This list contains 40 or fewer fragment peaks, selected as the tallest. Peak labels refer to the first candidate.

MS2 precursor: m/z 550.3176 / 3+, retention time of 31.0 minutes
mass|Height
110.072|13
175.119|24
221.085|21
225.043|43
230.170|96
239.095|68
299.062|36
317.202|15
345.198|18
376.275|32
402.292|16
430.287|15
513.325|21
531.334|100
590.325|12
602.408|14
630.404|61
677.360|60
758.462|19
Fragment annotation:
* 531.33 = b3+
* 230.17 = cleaved tag
* 630.40 = b4+
* 677.36 = y7+
* 175.12 = y1+
* 513.33 = b3-H2O+
* 758.46 = b5+
* 402.29 = a2+
* 317.20 = b1+
* 430.29 = b2+
* 602.41 = a4+
* 590.33 = y6+
Candidate: (tmt)-SITVQTISGTGSLR
Probability correct: 99%
Elemental formula: C67[13C]4H126N19[15N]O24 | Theoretical neutral mass: 1647.9358 Da | Precursor error: -2.9 ppm | Explained intensity: 66% | Bonds covered: 8 of 13 | Measured neutral mass: 1647.931 Da | Order taken from the database: T6-I7, G9-L13

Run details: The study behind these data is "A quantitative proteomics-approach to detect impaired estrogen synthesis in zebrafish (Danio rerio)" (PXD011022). Source organism: Danio rerio. The sample: material: testis; time: 21 days exposure. Enzyme used for proteolysis: trypsin. The mass spectrometer was Q Exactive.